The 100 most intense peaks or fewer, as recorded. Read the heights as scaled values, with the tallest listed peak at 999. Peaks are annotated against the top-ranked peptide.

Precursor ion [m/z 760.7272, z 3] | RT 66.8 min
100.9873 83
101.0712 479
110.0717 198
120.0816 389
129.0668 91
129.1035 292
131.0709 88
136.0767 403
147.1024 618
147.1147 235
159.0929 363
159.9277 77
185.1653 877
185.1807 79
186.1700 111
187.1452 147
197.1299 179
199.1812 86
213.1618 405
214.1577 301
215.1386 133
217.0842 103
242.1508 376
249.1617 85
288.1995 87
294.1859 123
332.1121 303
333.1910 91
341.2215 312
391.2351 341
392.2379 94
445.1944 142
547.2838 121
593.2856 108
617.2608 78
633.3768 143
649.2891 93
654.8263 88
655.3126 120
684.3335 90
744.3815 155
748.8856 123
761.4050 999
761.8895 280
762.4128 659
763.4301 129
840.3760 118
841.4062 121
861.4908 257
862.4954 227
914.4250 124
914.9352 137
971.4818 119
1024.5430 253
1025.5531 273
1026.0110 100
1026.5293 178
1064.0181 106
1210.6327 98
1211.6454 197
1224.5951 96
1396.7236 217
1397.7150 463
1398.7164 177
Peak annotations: y1 +K (147.11); y2 +F (294.19); y3 +P (391.24); y5 +NK (633.38); y7 +VE (861.49); y8 +Y (1024.54); y9 +W (1210.63); y11 +GE (1396.72); b2 +VL (213.16); b3 +Q (341.22); y1-H2O (129.10); y17-NH3++ (1026.01); a2 (185.17); internal-TDD (332.11); internal-ITDD (445.19); immonium Q (101.07); immonium F (120.08); immonium Y (136.08); immonium W (159.09); a2 isotope (186.17); y3 isotope (392.24); y7 isotope (862.50); y8 isotope (1025.55)
Plausible peptides:
- VLQITDDVGEWYVENKPFK (confidence 0.99)
Theoretical neutral mass: 2279.1474 Da | Backbone bonds with an ion: 10 of 18 | Taxon: Saccharomyces cerevisiae | Measured neutral mass: 2279.160 Da

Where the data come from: Biological source: Saccharomyces cerevisiae. Digestion enzyme: trypsin. For these spectra the fragmentation method was HCD.